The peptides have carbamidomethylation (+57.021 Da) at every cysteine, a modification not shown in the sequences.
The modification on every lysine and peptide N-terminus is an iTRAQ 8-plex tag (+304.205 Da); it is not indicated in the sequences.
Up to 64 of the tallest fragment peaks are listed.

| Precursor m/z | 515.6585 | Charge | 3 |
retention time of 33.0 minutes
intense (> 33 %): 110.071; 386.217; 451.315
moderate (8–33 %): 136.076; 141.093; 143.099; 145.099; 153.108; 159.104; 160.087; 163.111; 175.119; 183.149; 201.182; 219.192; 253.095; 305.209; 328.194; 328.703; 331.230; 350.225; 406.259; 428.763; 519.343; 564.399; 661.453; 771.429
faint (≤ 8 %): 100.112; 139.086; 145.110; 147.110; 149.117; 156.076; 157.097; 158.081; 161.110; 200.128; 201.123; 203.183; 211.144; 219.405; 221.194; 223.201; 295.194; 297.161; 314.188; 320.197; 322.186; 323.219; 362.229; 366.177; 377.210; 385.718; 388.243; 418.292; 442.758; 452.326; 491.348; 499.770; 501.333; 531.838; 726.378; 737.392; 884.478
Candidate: TIHDIPLK [99%]
Modifications: only the fixed ones
Elemental formula: C57[13C]14H121N17[15N]2O18
Precursor error: -0.7 ppm
Explained intensity: 53%
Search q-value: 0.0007
Protein: Dymeclin (C7M84_020623, A0A3R7LQB3)
Protein's organism: Penaeus vannamei
Observed mass: 1543.954 Da
Order not fixed by the main ion series: none
Labelled peaks: 386.217 b4^2 | 110.071 immonium H | 451.315 y1 | 661.453 y3 | 519.343 b2 | 328.703 b3^2 | 771.429 b4 | 406.259 b1 | 564.399 y2 | 305.209 intact tag | 183.149 int(IP-28) | 331.230 y3^2 | 501.333 b2-18 | 442.758 b5^2 | 366.177 int(IHD) | 211.144 int(IP) | 491.348 a2 | 377.210 b4-18^2

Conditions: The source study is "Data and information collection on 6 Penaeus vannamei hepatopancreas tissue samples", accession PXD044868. The sample was prepared from Penaeus vannamei. Sample conditions: material: hepatopancreas; treatment: white spot syndrome virus infection; time: 12 h post infection. Proteins were digested with trypsin. What were the spectra measured on? Q Exactive HF.